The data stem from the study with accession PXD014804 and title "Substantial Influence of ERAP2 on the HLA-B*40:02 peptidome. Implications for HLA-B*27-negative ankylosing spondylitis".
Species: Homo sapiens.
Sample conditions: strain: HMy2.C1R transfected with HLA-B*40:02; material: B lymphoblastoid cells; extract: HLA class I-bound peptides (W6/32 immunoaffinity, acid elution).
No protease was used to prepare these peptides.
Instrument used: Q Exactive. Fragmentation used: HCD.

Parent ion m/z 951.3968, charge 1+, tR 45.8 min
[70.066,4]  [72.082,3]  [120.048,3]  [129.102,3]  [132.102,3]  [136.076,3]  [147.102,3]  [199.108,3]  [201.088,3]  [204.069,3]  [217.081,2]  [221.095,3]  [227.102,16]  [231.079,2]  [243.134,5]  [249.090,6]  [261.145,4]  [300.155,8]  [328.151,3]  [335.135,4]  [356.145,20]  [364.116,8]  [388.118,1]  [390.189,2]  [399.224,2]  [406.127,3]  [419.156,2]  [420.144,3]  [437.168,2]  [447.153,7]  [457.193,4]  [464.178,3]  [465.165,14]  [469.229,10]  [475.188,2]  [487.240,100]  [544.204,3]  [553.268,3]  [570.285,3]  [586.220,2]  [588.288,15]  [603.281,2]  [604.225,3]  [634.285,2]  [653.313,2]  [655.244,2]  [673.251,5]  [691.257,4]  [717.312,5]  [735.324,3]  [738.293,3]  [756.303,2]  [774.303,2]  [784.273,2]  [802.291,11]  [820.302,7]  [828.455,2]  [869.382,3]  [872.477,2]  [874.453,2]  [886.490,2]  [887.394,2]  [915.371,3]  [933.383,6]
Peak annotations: {"487.240": "y4", "356.145": "int PEE", "227.102": "int PE", "588.288": "y5", "465.165": "b4", "802.291": "b7-H2O", "469.229": "y4-H2O", "364.116": "b3", "447.153": "b4-H2O", "820.302": "b7", "249.090": "int M[Oxidation]T", "933.383": "p-H2O", "673.251": "b6-H2O", "717.312": "y6-H2O", "243.134": "y2-H2O", "261.145": "y2", "70.066": "immonium P", "457.193": "int TPEE", "691.257": "b6", "199.108": "int TP", "735.324": "y6", "570.285": "y5-H2O", "544.204": "b5-H2O", "221.095": "int M[Oxidation]T-CO", "328.151": "int TPE", "132.102": "y1", "756.303": "b7-CH4SO", "475.188": "int EM[Oxidation]TP", "231.079": "int M[Oxidation]T-H2O", "390.189": "y3", "437.168": "a4", "217.081": "b2"}
Ranked matches:
1. SEM[Oxidation]TPEEL - 99%
Modifications: oxidation on M3
Molecular formula: C38H62N8O18S
Monoisotopic mass: 950.3903 Da
Precursor error: -0.8 ppm
Cleavages seen: 6 of 7
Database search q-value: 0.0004
From protein: Small nuclear ribonucleoprotein Sm D2 (SNRPD2, P62316)
Location: 9-16
Protein's organism: Homo sapiens
Order not shown by the fragments: S1-E2